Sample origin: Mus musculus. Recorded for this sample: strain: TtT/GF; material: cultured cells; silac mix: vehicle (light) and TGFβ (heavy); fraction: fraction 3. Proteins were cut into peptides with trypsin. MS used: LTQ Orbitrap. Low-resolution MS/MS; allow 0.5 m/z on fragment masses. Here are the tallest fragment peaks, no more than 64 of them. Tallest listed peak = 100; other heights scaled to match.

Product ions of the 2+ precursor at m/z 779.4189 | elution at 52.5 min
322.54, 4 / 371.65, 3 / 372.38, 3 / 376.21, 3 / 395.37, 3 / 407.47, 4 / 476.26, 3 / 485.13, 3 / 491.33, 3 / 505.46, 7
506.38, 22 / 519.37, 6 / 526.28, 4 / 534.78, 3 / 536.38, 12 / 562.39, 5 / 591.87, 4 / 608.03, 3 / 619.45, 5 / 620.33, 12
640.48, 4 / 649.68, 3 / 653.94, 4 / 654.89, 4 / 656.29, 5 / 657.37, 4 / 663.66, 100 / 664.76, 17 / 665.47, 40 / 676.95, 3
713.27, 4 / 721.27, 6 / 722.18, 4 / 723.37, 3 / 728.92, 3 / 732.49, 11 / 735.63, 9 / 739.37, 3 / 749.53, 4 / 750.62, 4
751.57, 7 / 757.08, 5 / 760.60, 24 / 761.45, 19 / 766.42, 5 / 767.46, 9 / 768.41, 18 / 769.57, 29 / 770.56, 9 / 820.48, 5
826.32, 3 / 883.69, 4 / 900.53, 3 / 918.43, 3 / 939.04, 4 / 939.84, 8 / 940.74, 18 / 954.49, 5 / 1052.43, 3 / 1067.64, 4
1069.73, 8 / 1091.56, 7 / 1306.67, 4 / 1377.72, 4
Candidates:
* LDFLEGDQK[+6.0201]PVER[+6.0201] - 99%
Mods: a heavy SILAC label on K9 and a heavy SILAC label on R13; Elemental formula: C56[13C]12H108N18O23; Explained intensity: 25%; Backbone bonds with an ion: 9 of 12; Taxon: Mus musculus; Order taken from the database: L1-D2, P10-E12
Assigned peaks:
y4 506.38
y5 640.48
y6 768.41
y7 883.69
y8 940.74
y9 1069.73
y11(2+) 665.47
b3 376.21
b8 918.43
b12 1377.72
y6-H2O 750.62
y6-NH3 751.57
b8-H2O 900.53